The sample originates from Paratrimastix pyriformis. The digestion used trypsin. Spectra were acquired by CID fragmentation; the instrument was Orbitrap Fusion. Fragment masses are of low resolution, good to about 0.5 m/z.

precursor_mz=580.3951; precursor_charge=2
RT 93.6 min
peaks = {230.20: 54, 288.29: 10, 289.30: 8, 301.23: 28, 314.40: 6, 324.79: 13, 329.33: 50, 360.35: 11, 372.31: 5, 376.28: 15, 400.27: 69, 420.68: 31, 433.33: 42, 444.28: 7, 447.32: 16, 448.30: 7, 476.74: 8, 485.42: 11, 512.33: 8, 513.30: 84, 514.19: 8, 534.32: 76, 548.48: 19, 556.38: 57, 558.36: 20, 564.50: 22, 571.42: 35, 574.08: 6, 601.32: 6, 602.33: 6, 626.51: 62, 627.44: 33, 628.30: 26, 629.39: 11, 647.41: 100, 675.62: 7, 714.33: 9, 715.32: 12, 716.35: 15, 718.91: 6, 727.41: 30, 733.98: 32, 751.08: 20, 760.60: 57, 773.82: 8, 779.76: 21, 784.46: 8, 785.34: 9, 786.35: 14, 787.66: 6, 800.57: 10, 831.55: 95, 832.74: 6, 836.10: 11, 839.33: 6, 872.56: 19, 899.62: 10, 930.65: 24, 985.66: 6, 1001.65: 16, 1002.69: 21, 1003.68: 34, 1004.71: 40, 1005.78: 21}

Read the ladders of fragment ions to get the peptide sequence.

Given a precursor m/z of 580.3951 and a charge of 2+, the neutral mass equals 1158.776 Da.

y ions in order from the C-terminus, measured from water plus a proton (19.018):
y1 376.28: +357.26 = K(+229.16)
y2 433.33: +57.05 = G
y3 534.32: +100.99 = T
y4 647.41: +113.09 = L/I
y5 760.60: +113.19 = L/I
y6 831.55: +70.95 = A
How far from the last y ion to MH+? 328.23 = V with the terminal +229.16

b ions read from the N-terminal end; the starting point is a proton (1.007):
b1 329.33: +328.32 = V with the terminal +229.16
b2 400.27: +70.94 = A
b3 513.30: +113.03 = L/I
b4 626.51: +113.21 = L/I
b5 727.41: +100.90 = T
b6 784.46: +57.05 = G
Spacing between the final b ion and MH+ minus water: 357.31 = K(+229.16)

Match: (tmt)-VAILTGK(tmt), calculated mass 1158.774 Da. These steps cannot tell L from I.

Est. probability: 0.99
Identified fragments:
y1	376.28
y2	433.33
y3	534.32
y4	647.41
y5	760.60
y6	831.55
b1	329.33
b2	400.27
b3	513.30
b4	626.51
b5	727.41
b6	784.46
a1	301.23
a2	372.31
a3	485.42
parent-H2O^2+	571.42
b3 M+1	514.19
b4 M+1	627.44
y6 M+1	832.74